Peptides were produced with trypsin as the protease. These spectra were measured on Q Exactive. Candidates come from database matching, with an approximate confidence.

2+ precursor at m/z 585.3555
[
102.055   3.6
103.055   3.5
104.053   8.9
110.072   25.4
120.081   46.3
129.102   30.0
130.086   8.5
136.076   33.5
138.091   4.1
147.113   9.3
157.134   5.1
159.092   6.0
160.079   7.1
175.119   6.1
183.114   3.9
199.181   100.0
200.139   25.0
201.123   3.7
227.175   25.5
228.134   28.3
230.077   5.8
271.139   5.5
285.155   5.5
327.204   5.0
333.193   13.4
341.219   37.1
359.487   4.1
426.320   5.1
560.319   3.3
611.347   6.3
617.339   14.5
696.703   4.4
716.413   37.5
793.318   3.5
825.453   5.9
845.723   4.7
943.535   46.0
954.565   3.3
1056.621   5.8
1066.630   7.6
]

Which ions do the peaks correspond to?
y1 147.113; y2 333.193; y4 560.319; y5 617.339; y6 716.413; y8 943.535; y9 1056.621; b2 227.175; b3 341.219; y1-H2O 129.102; y1-NH3 130.086; a2 199.181; int IN-CO 200.139; int IN 228.134; int VGN 271.139; int GNL 285.155; int NIV 327.204; immonium W 159.092

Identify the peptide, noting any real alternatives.
1) IINIVGNLWK [99%]